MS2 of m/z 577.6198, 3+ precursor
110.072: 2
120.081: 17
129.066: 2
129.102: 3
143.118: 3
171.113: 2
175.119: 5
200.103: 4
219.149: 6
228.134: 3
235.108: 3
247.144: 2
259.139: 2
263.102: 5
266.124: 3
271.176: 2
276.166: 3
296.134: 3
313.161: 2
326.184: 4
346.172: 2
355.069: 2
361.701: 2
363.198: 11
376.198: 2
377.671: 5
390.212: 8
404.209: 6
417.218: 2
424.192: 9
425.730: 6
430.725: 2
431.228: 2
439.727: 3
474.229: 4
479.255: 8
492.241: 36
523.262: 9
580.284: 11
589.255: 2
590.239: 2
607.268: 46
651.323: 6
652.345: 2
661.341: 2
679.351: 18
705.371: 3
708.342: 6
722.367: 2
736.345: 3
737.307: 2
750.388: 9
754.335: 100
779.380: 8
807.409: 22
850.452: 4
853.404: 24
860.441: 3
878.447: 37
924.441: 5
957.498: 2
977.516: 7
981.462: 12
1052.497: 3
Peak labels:
y(6): 754.34
y(5): 607.27
b(10): 878.45
y(4): 492.24
y(7): 853.40
b(9): 807.41
b(7): 679.35
F immonium: 120.08
y(9): 981.46
b(6): 580.28
y(3): 363.20
b(5): 523.26
b(8): 750.39
b(4): 424.19
b(11): 977.52
b(9)(2+): 404.21
int. VF-CO: 219.15
y(1): 175.12
int. FD: 263.10
y(8): 924.44
y(6)(2+): 377.67
a(10): 850.45
y(4)-H2O: 474.23
int. AGA: 200.10
b(10)(2+): 439.73
y(10): 1052.50
int. QV: 228.13
b(10)-H2O: 860.44
int. VA-CO: 143.12
int. FD-CO: 235.11
int. HQ: 266.12
y(2): 276.17
b(3): 296.13
int. VF: 247.14
int. AG: 129.07
y(6)-NH3: 737.31
y(5)-H2O: 589.26
y(3)-NH3: 346.17
int. VA: 171.11
y(2)-NH3: 259.14
H immonium: 110.07
y(5)-NH3: 590.24
b(7)-H2O: 661.34
b(10)-H2O(2+): 430.73
Suggested sequence: ASHQVGVAGAVFDESTR, 99%
Theoretical neutral mass: 1729.8384 Da; Mass error: -0.5 ppm; Intensity explained: 86%; Bond coverage: 14 of 16; From protein: Nucleoside diphosphate-linked moiety X motif 6 (NUDT6, P53370); Protein positions: 140-156; Measured neutral mass: 1729.838 Da

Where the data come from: The sample was sourced from Homo sapiens. For these spectra the fragmentation method was HCD.